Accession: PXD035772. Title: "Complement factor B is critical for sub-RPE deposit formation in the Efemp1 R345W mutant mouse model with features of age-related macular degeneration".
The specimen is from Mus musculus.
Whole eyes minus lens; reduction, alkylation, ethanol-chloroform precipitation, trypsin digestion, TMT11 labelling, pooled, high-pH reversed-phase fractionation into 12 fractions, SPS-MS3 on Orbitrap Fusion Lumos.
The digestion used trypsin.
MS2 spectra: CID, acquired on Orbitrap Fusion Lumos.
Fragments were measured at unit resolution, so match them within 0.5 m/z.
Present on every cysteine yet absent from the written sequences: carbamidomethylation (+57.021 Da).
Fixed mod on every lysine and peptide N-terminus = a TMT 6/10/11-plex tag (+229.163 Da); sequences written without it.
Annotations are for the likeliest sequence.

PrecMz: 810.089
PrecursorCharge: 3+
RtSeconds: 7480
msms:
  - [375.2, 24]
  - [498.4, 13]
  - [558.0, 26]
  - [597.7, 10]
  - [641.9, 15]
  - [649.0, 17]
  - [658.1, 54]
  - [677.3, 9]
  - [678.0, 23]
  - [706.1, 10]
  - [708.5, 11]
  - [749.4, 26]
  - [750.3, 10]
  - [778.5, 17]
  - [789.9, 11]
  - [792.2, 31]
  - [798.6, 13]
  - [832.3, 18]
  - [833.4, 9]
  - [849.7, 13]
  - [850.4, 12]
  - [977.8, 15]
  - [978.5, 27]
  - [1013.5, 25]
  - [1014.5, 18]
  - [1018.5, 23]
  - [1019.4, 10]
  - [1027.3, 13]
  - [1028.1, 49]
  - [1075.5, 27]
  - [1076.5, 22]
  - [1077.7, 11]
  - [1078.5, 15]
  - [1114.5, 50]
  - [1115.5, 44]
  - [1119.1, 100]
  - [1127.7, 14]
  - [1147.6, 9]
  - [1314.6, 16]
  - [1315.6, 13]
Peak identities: none
Top hit: no reliable match
Precursor neutral mass: 2427.245 Da